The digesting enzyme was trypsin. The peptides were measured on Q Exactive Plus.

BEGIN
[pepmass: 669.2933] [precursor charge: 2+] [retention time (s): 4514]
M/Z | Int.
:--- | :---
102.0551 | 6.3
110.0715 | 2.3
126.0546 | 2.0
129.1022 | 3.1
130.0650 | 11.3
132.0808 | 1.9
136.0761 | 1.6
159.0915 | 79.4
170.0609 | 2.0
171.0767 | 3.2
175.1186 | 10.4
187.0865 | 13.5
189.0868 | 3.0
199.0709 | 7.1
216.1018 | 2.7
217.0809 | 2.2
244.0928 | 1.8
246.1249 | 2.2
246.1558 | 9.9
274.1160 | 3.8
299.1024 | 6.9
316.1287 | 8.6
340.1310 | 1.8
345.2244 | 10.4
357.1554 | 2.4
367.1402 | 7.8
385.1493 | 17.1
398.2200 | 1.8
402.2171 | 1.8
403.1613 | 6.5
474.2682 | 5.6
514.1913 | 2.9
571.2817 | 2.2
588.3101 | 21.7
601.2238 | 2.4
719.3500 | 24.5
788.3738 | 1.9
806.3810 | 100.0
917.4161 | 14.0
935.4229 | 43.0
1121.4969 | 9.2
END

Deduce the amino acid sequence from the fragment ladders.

Precursor: m/z 669.2933; charge: 2+; neutral mass: 1336.572 Da.

y series | from C-terminus | start H2O + H+ (19.018):
y1 175.1186: +156.1008 = R
y2 246.1558: +71.0372 = A
y3 345.2244: +99.0686 = V
y4 474.2682: +129.0438 = E
y5 588.3101: +114.0419 = N
y6 719.3500: +131.0399 = M
y7 806.3810: +87.0310 = S
y8 935.4229: +129.0419 = E
y9 1121.4969: +186.0740 = W
From the end of the y ladder to the whole peptide (MH+): 216.08 = a mass that would fit D + T, or E + S

b ions, from the N-terminus, starting at a proton (1.007):
b2 217.0809: +216.0736 = a mass that would fit D + T, or E + S
b3 403.1613: +186.0804 = W

These singly charged ions give only part of the sequence: [216.0736]WESMNEVAR.

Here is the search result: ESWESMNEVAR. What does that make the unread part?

- ES: calculated 216.075, observed 216.0736
The peptide's calculated mass is 1336.572 Da.

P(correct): 0.99
Assigned peaks: a1 102.06 | immonium W 159.09 | y1 175.12 | a2 189.09 | b2-H2O 199.07 | b2 217.08 | internal NE 244.09 | internal SW-CO 246.12 | y2 246.16 | internal SW 274.12 | internal WE 316.13 | y3 345.22 | b3-H2O 385.15 | b3 403.16 | y4 474.27 | b4-H2O 514.19 | y5-NH3 571.28 | y5 588.31 | b5-H2O 601.22 | y6 719.35 | y7-H2O 788.37 | y7 806.38 | y8-H2O 917.42 | y8 935.42 | y9 1121.50